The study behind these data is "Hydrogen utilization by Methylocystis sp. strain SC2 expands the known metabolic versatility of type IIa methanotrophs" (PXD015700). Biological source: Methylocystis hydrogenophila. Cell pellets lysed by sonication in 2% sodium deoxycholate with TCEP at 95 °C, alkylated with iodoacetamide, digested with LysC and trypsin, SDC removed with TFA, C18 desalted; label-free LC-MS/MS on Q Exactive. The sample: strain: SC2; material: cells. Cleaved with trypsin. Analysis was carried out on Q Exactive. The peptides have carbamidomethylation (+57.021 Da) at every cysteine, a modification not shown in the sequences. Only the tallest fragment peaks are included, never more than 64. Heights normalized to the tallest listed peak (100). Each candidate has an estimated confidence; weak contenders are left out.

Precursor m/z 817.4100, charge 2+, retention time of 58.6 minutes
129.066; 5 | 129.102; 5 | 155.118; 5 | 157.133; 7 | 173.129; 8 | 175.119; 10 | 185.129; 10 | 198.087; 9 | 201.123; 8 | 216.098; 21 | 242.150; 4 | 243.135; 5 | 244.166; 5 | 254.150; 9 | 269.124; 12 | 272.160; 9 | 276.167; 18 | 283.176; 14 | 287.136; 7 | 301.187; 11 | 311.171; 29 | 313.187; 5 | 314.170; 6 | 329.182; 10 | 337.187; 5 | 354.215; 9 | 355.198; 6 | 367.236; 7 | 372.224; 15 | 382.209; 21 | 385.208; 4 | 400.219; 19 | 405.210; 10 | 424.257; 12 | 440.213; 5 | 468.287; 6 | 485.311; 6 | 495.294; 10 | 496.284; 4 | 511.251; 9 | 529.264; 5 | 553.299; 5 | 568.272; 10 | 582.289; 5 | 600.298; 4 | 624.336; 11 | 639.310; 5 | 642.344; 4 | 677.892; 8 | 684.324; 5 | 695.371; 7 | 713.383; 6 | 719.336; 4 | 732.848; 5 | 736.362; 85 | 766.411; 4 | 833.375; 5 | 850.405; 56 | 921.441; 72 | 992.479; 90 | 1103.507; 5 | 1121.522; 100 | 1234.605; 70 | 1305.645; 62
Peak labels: y1 at 175.119, y2 at 276.167, y3 at 405.210, y4 at 568.272, y5 at 639.310, y6 at 736.362, y7 at 850.405, y8 at 921.441, y9 at 992.479, y10 at 1121.522, y11 at 1234.605, y12 at 1305.645, b2 at 129.066, b3 at 216.098, b4 at 329.182, b5 at 400.219, b7 at 642.344, b8 at 713.383, y6-NH3 at 719.336, y7-NH3 at 833.375, y10-H2O at 1103.507, b3-H2O at 198.087, b4-H2O at 311.171, b5-H2O at 382.209, b6-H2O at 495.294, b7-H2O at 624.336, b8-H2O at 695.371, b9-H2O at 766.411, a4 at 301.187, a5 at 372.224, int. IA-CO at 157.133, int. SI-CO at 173.129, int. IA at 185.129, int. SI at 201.123, int. LE at 243.135, int. ASI-H2O at 254.150, int. ASI at 272.160, int. ALE at 314.170, int. ALEA at 385.208
ID: GASIALEAANPAYETR
Certainty: 99%
Modifications: none
Precursor mass error: -3.2 ppm
Intensity explained: 84%
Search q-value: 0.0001
Order not shown by the fragments: G1-A2